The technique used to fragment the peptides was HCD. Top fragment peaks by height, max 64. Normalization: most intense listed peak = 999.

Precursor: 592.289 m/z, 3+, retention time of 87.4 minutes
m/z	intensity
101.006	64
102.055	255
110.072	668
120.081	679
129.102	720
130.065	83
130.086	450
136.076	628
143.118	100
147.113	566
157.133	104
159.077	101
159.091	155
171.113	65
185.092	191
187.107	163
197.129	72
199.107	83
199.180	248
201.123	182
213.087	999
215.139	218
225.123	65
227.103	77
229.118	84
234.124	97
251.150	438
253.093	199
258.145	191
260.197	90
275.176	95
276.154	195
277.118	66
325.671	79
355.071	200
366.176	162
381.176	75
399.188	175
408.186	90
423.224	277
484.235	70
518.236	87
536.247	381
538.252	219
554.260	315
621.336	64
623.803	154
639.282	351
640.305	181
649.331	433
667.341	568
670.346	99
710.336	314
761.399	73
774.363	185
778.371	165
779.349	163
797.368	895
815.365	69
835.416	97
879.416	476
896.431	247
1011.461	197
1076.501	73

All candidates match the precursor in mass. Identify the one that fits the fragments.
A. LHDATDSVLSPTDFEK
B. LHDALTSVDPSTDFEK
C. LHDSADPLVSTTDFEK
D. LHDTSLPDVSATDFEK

Answer: D, LHDTSLPDVSATDFEK. Matched b and y ion counts: 6 for A, 6 for B, 7 for C and 14 for D.

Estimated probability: 99%
Fragment annotation: E immonium at 102.055, H immonium at 110.072, F immonium at 120.081, y1-18 at 129.102, y1-17 at 130.086, y1 at 147.113, internal SA at 159.077, internal PD-28 at 185.092, internal VS at 187.107, internal SL at 201.123, internal PD at 213.087, b2 at 251.150, internal HD at 253.093, y2-18 at 258.145, y2 at 276.154, internal FE at 277.118, b3 at 366.176, y7^2 at 399.188, y3 at 423.224, b5-18 at 536.247, y4 at 538.252, b5 at 554.260, b6-18 at 649.331, b6 at 667.341, y6 at 710.336, y7 at 797.368, b8 at 879.416, y8 at 896.431, y9 at 1011.461